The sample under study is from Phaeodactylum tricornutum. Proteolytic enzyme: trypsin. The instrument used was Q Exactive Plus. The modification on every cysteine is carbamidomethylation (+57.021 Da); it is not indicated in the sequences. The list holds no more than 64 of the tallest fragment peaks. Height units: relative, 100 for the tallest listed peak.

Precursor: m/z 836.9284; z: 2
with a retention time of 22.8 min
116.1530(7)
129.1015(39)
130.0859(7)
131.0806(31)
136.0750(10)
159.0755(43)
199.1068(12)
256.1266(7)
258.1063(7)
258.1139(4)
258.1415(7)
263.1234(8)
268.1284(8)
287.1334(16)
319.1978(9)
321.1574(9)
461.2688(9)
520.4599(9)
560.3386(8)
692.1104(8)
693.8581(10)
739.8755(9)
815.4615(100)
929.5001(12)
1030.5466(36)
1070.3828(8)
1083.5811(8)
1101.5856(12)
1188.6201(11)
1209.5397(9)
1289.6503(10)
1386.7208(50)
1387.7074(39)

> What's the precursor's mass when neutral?
1671.842 Da, the result of (m/z minus 1.00728) times 2.

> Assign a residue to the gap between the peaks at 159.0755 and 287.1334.
The step is 128.0579; glutamine (Q) has residue mass 128.0586 and matches it.

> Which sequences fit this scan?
{"SAQPTSATNPSAVAATAK": "confident"}

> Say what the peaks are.
815.4615 (y9); 1386.7208 (y15); 159.0755 (b2); 129.1015 (y1-H2O); 1030.5466 (y11); 131.0806 (a2); 287.1334 (b3); 199.1068 (PT internal); 929.5001 (y10); 1101.5856 (y12); 1188.6201 (y13); 693.8581 (y15++); 1289.6503 (y14); 461.2688 (y5); 319.1978 (y3); 560.3386 (y6); 1083.5811 (y12-H2O); 256.1266 (PSA internal); 130.0859 (y1-NH3); 258.1415 (SAV internal)